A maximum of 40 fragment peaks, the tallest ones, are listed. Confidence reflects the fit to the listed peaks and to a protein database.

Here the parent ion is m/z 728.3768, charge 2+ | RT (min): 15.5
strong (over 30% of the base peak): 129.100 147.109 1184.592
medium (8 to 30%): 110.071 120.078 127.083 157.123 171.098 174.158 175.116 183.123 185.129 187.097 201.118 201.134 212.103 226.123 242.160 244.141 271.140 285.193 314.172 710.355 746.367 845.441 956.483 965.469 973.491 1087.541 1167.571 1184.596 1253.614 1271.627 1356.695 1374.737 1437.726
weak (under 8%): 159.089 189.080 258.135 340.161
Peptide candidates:
  ALSPNQVNDELQK | 0.99
Modified residues: none; Molecular formula: C61H102N18O23; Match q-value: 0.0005; Measured neutral mass: 1454.739 Da; Termini: one end was not made by the enzyme; Stretches of unproven order: A1-L2, N8-K13
Labelled peaks: b(2) 185.13, internal-PNQ 340.16, y(6) 746.37, y(7) 845.44, y(8) 973.49, y(9) 1087.54, y(10)-NH3 1167.57, y(10) 1184.59, y(11)-H2O 1253.61, y(11) 1271.63

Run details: The proteins underwent trypsin digestion.